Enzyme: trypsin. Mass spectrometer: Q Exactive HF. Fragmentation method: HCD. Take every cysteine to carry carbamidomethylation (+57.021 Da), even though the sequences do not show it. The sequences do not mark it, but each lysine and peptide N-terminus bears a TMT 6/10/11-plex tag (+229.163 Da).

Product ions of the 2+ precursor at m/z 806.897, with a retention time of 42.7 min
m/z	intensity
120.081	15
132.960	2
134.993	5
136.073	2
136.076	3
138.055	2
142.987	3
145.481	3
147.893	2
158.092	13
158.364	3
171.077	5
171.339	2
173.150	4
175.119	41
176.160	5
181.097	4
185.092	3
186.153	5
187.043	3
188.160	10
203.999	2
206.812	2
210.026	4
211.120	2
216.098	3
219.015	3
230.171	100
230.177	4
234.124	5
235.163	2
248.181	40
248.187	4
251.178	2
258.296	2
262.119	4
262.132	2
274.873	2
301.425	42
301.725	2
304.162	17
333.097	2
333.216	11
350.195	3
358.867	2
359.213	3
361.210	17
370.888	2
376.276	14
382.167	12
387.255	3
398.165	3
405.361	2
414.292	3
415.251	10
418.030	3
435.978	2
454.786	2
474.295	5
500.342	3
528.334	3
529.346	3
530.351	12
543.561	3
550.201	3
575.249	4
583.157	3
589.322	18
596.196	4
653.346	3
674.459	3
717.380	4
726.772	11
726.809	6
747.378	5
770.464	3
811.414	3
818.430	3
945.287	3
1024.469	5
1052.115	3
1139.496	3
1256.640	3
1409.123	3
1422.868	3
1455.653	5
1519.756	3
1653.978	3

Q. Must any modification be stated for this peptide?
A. None.

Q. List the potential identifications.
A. MLDQTTNFEER - 0.99

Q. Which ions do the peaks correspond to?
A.
230.17  intact tag
175.12  y1
589.32  b3
304.16  y2
361.21  b1
120.08  Imm-F
158.09  y1-17
333.22  a1
474.30  b2
1024.47  y8
717.38  b4
1139.50  y9
818.43  b5

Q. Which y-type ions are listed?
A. y1, y2, y8 and y9.

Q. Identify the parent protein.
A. Smoothelin (Smtn, Q921U8), residues 593 to 603.